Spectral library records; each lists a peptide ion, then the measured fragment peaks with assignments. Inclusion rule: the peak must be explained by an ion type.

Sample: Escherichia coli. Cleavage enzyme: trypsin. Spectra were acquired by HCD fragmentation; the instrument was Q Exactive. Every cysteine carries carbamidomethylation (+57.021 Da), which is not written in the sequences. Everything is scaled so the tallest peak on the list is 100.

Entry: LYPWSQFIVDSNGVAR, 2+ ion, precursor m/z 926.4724
136.076 62 imm Y
143.118 30 int VA-CO
158.093 6 y1-NH3
159.092 36 imm W
171.113 8 int VA
175.119 37 y1
216.098 12 int SQ
228.134 12 int GVA
233.128 5 int YP-CO
233.164 10 int FI-CO
246.156 9 y2
249.160 29 a2
256.144 78 int PW-CO
261.124 6 int YP
261.158 9 int FI
276.134 5 int QF
277.155 15 b2
284.139 74 int PW
353.159 8 int PWS-H2O
363.167 11 int SQF
371.170 24 int PWS
402.245 7 y4
586.294 5 y6-NH3
603.320 89 y6
646.300 18 int PWSQF
718.348 44 y7
759.386 10 int PWSQFI
779.393 6 y14-H2O²⁺
788.402 12 y14²⁺
817.415 67 y8
930.499 66 y9
1077.568 63 y10
1187.618 6 y11-H2O
1188.603 11 y11-NH3
1205.629 25 y11
1275.642 7 y12-NH3
1292.659 100 y12
1478.738 19 y13
1575.795 20 y14
Match probability: 99%

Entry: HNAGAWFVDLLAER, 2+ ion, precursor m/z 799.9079
110.071 100 imm H
120.081 11 imm F
157.133 2 int LA-CO
158.092 6 y1-NH3
159.092 8 imm W
175.119 21 y1
185.128 2 int LA
186.087 6 int NA
201.086 2 int AE
201.123 3 int DL-CO
224.115 5 a2
229.117 3 int DL
234.098 3 b2-H2O
235.082 15 b2-NH3
243.109 4 int NAG
252.109 44 b2
287.133 2 y2-NH3
304.161 9 y2
305.135 19 b3-H2O
314.144 3 int NAGA
323.146 5 b3
342.204 1 int DLL
358.172 4 y3-NH3
362.169 2 int FVD
363.137 4 b4-NH3
375.197 4 y3
380.166 5 b4
423.208 4 a5
434.175 3 b5-NH3
451.205 7 b5
488.284 4 y4
601.367 30 y5
609.288 2 a6
637.280 3 b6
716.395 6 y6
791.390 2 prec-NH3²⁺
815.463 7 y7
962.529 13 y8
998.452 2 b9
1148.608 13 y9
1219.642 5 y10
1276.667 14 y11
1347.706 18 y12
1461.750 12 y13
Match probability: 99%